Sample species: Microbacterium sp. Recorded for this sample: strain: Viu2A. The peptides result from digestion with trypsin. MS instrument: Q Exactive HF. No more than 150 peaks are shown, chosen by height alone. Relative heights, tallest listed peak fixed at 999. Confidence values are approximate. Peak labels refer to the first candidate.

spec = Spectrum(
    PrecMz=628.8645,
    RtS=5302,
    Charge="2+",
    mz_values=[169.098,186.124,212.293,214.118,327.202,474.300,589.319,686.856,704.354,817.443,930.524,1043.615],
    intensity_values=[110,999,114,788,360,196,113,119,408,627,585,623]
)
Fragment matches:
474.300 y4
704.354 y6 +DD
817.443 y7 +I
930.524 y8 +L
1043.615 y9 +L
214.118 b2 +NV
327.202 b3 +L
186.124 a2
Peptide call: NVLLIDDSIVR, secure
Error: +0.7 ppm
Share of listed intensity explained: 91%
Bond coverage: 5 of 10
Protein: Amidophosphoribosyltransferase (purF, A0A4Y4B4J9)
Protein positions: 368-378